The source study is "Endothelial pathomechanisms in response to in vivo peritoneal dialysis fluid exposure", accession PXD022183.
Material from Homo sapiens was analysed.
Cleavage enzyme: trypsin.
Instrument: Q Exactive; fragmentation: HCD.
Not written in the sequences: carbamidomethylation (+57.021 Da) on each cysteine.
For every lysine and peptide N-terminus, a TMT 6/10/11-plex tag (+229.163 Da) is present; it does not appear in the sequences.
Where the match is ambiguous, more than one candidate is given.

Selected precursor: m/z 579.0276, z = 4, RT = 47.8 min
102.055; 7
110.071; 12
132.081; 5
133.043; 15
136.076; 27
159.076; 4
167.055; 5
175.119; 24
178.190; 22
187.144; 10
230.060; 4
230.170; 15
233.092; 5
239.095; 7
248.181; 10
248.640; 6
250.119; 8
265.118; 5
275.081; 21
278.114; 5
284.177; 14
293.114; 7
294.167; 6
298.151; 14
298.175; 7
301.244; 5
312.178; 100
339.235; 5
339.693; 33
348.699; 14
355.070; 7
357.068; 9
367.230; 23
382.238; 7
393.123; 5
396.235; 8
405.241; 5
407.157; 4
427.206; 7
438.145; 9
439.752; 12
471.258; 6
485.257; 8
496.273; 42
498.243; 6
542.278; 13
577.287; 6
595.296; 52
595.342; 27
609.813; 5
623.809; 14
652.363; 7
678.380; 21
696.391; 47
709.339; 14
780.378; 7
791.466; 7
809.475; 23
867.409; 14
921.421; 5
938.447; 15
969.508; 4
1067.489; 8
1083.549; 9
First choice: HEVTICNYEASANPADHR
Probability: 0.99
Modified residues: only the fixed ones
Bonds covered: 17 of 17
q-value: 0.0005
Taxon: Homo sapiens
Assigned peaks:
* 175.119 = y1 +R
* 312.178 = y2 +H
* 427.206 = y3 +D
* 498.243 = y4 +A
* 595.296 = y5 +P
* 298.151 = y5++
* 709.339 = y6 +N
* 780.378 = y7 +A
* 867.409 = y8 +S
* 938.447 = y9 +A
* 1067.489 = y10 +E
* 367.230 = b1 +H
* 496.273 = b2 +E
* 248.640 = b2++
* 595.342 = b3 +V
* 298.175 = b3++
* 696.391 = b4 +T
* 348.699 = b4++
* 809.475 = b5 +I
* 405.241 = b5++
* 969.508 = b6 +C
* 485.257 = b6++
* 1083.549 = b7 +N
* 542.278 = b7++
* 623.809 = b8++ +Y
* 294.167 = y2-H2O
* 577.287 = y5-H2O
* 921.421 = y9-NH3
* 678.380 = b4-H2O
* 339.693 = b4-H2O++
* 791.466 = b5-H2O
* 396.235 = b5-H2O++
* 339.235 = a1
* 159.076 = int. AS
* 250.119 = int. NY-CO
* 265.118 = int. YE-CO
* 275.081 = int. CN
* 278.114 = int. NY
* 293.114 = int. YE
* 407.157 = int. NYE
* 438.145 = int. CNY
* 102.055 = E immonium
* 110.071 = H immonium
* 133.043 = C(cam) immonium
* 136.076 = Y immonium
* 230.170 = whole tag